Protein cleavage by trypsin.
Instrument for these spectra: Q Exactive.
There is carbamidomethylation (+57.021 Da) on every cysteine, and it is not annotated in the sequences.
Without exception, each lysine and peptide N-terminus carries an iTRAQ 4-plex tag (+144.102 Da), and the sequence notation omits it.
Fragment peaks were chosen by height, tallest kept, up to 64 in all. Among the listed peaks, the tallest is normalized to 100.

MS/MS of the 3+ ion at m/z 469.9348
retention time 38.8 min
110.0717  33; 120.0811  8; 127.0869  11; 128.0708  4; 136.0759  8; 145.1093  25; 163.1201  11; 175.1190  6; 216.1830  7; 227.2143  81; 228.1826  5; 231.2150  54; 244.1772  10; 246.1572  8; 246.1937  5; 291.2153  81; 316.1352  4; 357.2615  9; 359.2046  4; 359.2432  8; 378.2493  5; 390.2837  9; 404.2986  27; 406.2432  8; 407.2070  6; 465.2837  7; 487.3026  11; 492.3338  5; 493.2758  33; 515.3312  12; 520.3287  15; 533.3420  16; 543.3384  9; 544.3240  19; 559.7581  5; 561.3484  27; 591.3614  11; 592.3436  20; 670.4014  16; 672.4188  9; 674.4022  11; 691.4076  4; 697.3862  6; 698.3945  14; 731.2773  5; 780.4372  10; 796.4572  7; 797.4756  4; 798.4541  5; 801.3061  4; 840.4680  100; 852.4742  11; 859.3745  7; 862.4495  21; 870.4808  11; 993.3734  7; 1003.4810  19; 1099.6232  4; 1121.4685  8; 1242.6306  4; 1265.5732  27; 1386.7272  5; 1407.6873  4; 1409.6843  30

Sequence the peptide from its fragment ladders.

Since the precursor at m/z 469.9348 has charge 3+, its neutral mass is 1406.783 Da.

y series, read from the C-terminus, starting from water plus a proton (19.018):
y1 291.2153: +272.1975 = K(+144.10)
y2 404.2986: +113.0833 = L/I
y3 533.3420: +129.0434 = E
y4 670.4014: +137.0594 = H
How far from the last y ion to MH+? 737.39 = an unread stretch

b ions, from the N-terminus, starting at a proton (1.007):
b1 244.1772: +243.1699 = V with the terminal +144.10
b2 357.2615: +113.0843 = L/I
b3 520.3287: +163.0672 = Y
b4 591.3614: +71.0327 = A

Across the two ladders, b 591.3614 to the complement of y 670.4014: 147.03 = M(+15.99)

The matched sequence, VLYAM[Oxidation]HELK, has a theoretical mass of 1406.784 Da. The masses do not tell L from I, so that choice is not read from the ladders.

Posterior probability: 0.99
Assignments: Imm-H (110.07), Imm-Y (136.08), whole tag (145.11), a1 (216.18), b1 (244.18), y1 (291.22), b2 (357.26), y2 (404.30), a3 (492.33), y3-H2O (515.33), b3 (520.33), y3 (533.34), b4 (591.36), y4 (670.40), b5-CH4SO (674.40)